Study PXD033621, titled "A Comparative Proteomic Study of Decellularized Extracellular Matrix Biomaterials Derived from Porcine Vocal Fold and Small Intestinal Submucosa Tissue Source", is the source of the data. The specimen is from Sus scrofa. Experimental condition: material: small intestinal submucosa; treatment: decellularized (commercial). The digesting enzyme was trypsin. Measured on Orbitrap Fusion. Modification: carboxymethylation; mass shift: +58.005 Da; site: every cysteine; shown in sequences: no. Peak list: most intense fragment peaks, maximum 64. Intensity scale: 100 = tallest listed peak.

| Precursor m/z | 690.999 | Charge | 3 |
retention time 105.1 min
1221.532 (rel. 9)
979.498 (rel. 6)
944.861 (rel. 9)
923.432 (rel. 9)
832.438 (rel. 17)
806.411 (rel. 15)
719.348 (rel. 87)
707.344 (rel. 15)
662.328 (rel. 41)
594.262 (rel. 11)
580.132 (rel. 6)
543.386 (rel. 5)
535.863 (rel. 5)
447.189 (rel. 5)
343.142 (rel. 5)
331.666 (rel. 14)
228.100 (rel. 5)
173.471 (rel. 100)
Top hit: ADIM[+15.9949]FLVDSSGSIGPENFR
P(correct): 90%
Formula: C90H139N23O31S; Intensity explained: 59%; Backbone bonds with an ion: 7 of 18; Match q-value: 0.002; Precursor neutral mass: 2069.975 Da
Fragment annotation:
662.328 y5
331.666 y5++
719.348 y6
832.438 y7
447.189 b4
594.262 b5
707.344 b6
806.411 b7
1221.532 b12-H2O